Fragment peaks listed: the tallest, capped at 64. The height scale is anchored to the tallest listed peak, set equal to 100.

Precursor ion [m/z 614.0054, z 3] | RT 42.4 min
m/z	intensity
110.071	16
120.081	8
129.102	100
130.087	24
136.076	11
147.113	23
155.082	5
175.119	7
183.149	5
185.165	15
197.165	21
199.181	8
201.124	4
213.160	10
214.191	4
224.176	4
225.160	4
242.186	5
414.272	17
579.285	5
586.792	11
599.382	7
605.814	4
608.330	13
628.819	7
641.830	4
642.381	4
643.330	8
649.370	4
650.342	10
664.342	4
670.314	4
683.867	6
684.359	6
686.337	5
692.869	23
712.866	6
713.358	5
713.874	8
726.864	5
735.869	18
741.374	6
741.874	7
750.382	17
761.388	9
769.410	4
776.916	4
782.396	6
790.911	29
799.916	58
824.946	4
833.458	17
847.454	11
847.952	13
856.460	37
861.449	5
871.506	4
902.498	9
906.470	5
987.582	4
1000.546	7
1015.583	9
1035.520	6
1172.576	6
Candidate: KIVDVLHEQNIVPGIK, carrying a calcium ion in place of two protons (+37.947 Da) at an undetermined site
Confidence: highly likely
Next best: none found
Measured neutral mass: 1838.994 Da
Assigned peaks: 110.07: imm H, 129.10: y1-H2O, 130.09: y1-NH3, 147.11: y1, 155.08: int(PG), 185.17: int(IV-CO), 213.16: int(IV), 214.19: a2, 224.18: b2-H2O, 225.16: b2-NH3, 242.19: b2, 414.27: y4, 586.79: y10^2+, 608.33: parent-NH3^3+, 643.33: y11^2+, 664.34: b11^2+, 683.87: y12-H2O^2+, 684.36: y12-NH3^2+, 692.87: y12^2+, 713.87: b12^2+, 741.37: y13-H2O^2+, 741.87: y13-NH3^2+, 750.38: y13^2+, 782.40: b14-NH3^2+, 790.91: b14^2+, 799.92: y14^2+, 847.45: b15^2+, 847.95: y15-NH3^2+, 856.46: y15^2+, 1035.52: y9, 1172.58: y10

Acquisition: Proteolysis: trypsin. These are HCD spectra.